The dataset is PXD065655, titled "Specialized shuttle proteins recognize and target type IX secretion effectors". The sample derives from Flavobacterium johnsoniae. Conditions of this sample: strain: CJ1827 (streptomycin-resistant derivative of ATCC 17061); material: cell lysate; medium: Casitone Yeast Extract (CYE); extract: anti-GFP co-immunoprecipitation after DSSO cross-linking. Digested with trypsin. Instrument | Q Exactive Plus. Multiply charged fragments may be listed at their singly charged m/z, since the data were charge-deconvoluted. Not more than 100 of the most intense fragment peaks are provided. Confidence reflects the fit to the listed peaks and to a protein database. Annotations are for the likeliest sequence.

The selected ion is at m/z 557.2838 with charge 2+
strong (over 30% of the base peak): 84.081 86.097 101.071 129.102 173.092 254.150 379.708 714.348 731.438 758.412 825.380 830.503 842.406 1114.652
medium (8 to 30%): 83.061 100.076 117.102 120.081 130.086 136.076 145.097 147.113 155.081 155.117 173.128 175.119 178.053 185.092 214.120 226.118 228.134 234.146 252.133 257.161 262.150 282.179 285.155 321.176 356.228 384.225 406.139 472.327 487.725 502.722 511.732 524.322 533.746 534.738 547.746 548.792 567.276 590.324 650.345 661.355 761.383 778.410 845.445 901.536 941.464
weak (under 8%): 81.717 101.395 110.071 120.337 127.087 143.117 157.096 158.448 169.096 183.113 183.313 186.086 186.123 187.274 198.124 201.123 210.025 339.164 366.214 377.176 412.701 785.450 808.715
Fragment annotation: 147.113 -> y1, 234.146 -> y2, 321.176 -> y3, 567.276 -> y5, 714.348 -> y6, 842.406 -> y7, 173.092 -> b2, 129.102 -> y1-H2O, 130.086 -> y1-NH3, 778.410 -> y7-CH4SO, 825.380 -> y7-NH3, 412.701 -> y7-H2O^2+, 155.081 -> b2-H2O, 254.150 -> b3-H2O, 145.097 -> a2, 84.081 -> imm. K-NH3, 101.071 -> imm. Q, 120.081 -> imm. F
Ranking:
#1 ATVQFM[Oxidation]VSSK, 99%
PTMs: oxidation on M6 | Precursor mass error: -0.5 ppm | Intensity explained: 36% | Bond coverage: 7 of 9 | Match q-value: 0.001 | Protein's organism: Flavobacterium johnsoniae